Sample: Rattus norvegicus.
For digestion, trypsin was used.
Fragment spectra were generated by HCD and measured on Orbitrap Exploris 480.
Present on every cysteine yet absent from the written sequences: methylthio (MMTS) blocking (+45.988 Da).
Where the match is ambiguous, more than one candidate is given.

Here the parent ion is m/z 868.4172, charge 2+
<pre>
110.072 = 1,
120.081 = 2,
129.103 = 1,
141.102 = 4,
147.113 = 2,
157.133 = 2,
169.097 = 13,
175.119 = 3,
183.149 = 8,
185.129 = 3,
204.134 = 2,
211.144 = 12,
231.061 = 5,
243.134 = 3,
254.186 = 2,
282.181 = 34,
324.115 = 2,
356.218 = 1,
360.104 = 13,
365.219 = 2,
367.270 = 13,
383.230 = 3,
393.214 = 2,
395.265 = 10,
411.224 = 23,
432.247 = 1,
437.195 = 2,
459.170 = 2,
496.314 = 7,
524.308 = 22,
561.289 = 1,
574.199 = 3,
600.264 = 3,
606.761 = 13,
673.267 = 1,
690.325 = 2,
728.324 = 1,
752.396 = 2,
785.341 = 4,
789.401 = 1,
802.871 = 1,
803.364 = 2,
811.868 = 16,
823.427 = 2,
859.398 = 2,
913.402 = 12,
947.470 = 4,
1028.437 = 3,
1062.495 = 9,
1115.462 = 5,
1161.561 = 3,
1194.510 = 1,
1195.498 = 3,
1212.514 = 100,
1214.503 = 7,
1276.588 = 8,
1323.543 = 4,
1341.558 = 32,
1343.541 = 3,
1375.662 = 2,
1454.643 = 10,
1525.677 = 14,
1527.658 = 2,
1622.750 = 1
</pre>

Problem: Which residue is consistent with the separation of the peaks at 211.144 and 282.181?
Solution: For a gap of 71.037, the match is alanine (A), with residue mass 71.037.

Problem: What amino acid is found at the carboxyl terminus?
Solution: It is arginine (R).

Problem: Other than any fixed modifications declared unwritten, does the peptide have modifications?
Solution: No modification to report.

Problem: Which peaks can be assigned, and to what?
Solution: 175.119 = y1 +R; 324.115 = y2 +C; 437.195 = y3 +L; 600.264 = y4 +Y; 728.324 = y5 +Q; 785.341 = y6 +G; 913.402 = y7 +Q; 1028.437 = y8 +D; 1115.462 = y9 +S; 1212.514 = y10 +P; 606.761 = y10++; 1341.558 = y11 +E; 1454.643 = y12 +I; 1525.677 = y13 +A; 811.868 = y14++ +P; 211.144 = b2 +LP; 282.181 = b3 +A; 395.265 = b4 +I; 524.308 = b5 +E; 823.427 = b8 +PSD; 1194.510 = y10-H2O; 1195.498 = y10-NH3; 1323.543 = y11-H2O; 802.871 = y14-H2O++; 183.149 = a2; 254.186 = a3; 367.270 = a4; 496.314 = a5; 859.398 = precursor-H2O++; 141.102 = internal PA-CO; 157.133 = internal AI-CO; 169.097 = internal PA; 185.129 = internal AI; 243.134 = internal IE; 411.224 = internal PAIE

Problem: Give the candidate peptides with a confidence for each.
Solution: LPAIEPSDQGQYLCR
Probability correct: 99%

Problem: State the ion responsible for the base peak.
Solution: m/z 1212.514, ion y10, the last 10 residues (PSDQGQYLCR), charge 1+.